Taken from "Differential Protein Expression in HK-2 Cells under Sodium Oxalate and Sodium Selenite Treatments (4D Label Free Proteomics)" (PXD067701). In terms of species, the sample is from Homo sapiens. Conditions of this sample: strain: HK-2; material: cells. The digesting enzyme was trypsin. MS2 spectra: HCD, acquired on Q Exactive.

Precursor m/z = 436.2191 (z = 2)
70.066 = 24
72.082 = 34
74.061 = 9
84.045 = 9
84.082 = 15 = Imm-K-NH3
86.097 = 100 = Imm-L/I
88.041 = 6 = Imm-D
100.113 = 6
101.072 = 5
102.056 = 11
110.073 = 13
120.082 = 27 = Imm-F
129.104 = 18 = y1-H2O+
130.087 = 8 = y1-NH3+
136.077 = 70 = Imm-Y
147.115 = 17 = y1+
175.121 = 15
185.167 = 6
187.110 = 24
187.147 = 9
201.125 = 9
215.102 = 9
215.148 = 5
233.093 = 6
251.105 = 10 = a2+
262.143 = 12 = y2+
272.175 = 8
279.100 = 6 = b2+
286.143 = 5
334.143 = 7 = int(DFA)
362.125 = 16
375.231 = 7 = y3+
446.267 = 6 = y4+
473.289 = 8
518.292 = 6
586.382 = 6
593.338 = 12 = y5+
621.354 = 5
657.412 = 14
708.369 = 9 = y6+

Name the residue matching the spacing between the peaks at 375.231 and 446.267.
The residue matching the gap of 71.036 is alanine (A), residue mass 71.037.

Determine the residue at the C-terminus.
Lysine, symbol K.

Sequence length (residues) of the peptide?
7 amino acid residues.

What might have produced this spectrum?
YDFALDK (high, 99%)